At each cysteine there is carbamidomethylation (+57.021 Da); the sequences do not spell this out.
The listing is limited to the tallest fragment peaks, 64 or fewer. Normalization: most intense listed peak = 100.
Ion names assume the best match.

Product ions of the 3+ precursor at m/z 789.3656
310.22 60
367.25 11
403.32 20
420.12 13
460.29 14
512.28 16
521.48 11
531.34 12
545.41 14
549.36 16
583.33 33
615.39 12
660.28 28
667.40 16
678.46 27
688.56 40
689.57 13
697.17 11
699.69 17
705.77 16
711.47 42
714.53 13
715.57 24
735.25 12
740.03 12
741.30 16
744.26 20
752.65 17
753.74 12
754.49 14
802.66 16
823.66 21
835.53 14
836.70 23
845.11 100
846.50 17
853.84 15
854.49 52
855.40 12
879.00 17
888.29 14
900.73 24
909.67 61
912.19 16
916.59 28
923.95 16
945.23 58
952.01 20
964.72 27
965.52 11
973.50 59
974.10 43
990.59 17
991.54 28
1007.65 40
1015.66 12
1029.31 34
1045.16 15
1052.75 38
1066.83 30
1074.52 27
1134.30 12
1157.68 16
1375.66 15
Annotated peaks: 310.22 = y2, 512.28 = y4, 583.33 = y5, 854.49 = y8, 1074.52 = y10, 1375.66 = y13, 688.56 = y13++, 752.65 = y14++, 845.11 = y16++, 909.67 = y17++, 945.23 = y18++, 973.50 = y19++, 1066.83 = y20++, 711.47 = y20+++, 549.36 = b5, 678.46 = b6, 991.54 = b9, 1029.31 = b20++, 403.32 = b3-H2O, 460.29 = b4-H2O, 531.34 = b5-H2O, 660.28 = b6-H2O, 855.40 = y8 isotope
Top candidate: FSWGAEGQKPGFGYGGR[Deamidated]ASDYK, very likely, 85%
Modifications: citrullination on R17; Chemical formula: C108H148N28O33; Calculated monoisotopic mass: 2365.0764 Da; Intensity explained: 52%; Stretches of unproven order: F1-S2, G7-Q8, P10-F12, G13-Y14, G15-R17, S19-D20, Y21-K22

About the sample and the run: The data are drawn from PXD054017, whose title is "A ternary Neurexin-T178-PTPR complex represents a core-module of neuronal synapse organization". The study's record names Mus musculus and Rattus norvegicus. The sample: material: brain membrane fraction; treatment: affinity purification with anti-NRX1A; method: Orbitrap Elite, CID top10. Digested with trypsin. Expect fragment mass errors of up to 0.5 m/z.